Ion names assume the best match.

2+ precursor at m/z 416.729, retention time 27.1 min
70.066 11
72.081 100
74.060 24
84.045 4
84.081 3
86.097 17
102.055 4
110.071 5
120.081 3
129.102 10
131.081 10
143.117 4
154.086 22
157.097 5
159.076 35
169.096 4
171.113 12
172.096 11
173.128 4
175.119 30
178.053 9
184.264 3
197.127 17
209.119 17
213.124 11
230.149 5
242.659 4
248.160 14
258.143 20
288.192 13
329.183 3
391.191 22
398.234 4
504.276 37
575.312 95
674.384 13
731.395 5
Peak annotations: 72.081 is immonium V, 74.060 is a1, 86.097 is immonium L/I, 129.102 is int. GV-CO, 131.081 is a2, 143.117 is int. VA-CO, 157.097 is int. GV, 159.076 is b2, 171.113 is int. VA, 175.119 is y1, 230.149 is a3, 258.143 is b3, 329.183 is b4, 391.191 is y3, 504.276 is y4, 575.312 is y5, 674.384 is y6, 731.395 is y7
Likeliest peptide: TGVALTDR (confidence 0.99)
Modifications: none; Calculated mass: 831.4450 Da; Intensity explained: 73%; Protein's organism: Amycolatopsis mediterranei; Precursor neutral mass: 831.443 Da

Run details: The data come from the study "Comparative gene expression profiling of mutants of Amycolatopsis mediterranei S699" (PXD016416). Sample: Amycolatopsis mediterranei S699. The sample: material: cells. Protease used: trypsin. The measurements were made on Q Exactive.